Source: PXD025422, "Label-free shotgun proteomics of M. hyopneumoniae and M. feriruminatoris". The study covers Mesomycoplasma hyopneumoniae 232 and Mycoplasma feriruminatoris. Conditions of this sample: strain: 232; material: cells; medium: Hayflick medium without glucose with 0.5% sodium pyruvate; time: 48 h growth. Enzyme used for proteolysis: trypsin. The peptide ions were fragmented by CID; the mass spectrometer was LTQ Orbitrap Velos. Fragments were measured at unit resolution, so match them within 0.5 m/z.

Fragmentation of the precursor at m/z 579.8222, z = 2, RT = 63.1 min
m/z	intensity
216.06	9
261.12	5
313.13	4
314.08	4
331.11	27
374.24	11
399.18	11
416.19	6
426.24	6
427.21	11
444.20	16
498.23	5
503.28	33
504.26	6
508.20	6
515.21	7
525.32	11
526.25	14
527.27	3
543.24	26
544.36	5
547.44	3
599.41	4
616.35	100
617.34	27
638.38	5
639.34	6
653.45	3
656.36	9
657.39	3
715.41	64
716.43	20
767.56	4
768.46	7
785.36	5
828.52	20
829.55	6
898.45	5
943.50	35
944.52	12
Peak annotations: y(2) +NK at 261.12, y(3) +I at 374.24, y(4) +E at 503.28, y(5) +L at 616.35, y(6) +V at 715.41, y(7) +L at 828.52, y(8) +D at 943.50, b(2) +TN at 216.06, b(3) +D at 331.11, b(4) +L at 444.20, b(5) +V at 543.24, b(6) +L at 656.36, b(7) +E at 785.36, b(8) +I at 898.45, y(5)-NH3 at 599.41, b(3)-H2O at 313.13, b(3)-NH3 at 314.08, b(4)-H2O at 426.24, b(4)-NH3 at 427.21, b(5)-H2O at 525.32, b(5)-NH3 at 526.25, b(6)-H2O at 638.38, b(6)-NH3 at 639.34, b(7)-NH3 at 768.46, a(4) at 416.19, a(5) at 515.21, y(4) isotope at 504.26, b(5)-NH3 isotope at 527.27, b(5) isotope at 544.36, y(5) isotope at 617.34, b(6) isotope at 657.39, y(6) isotope at 716.43, y(7) isotope at 829.55, y(8) isotope at 944.52
Sequences that fit:
1) TNDLVLEINK [99%]
Modifications: none
Matched intensity: 94%
Backbone bonds with an ion: 7 of 9
Source protein: ATP-dependent 6-phosphofructokinase (pfkA, Q601D3)
Location: 309-318
Organism: Mesomycoplasma hyopneumoniae
Observed mass: 1157.630 Da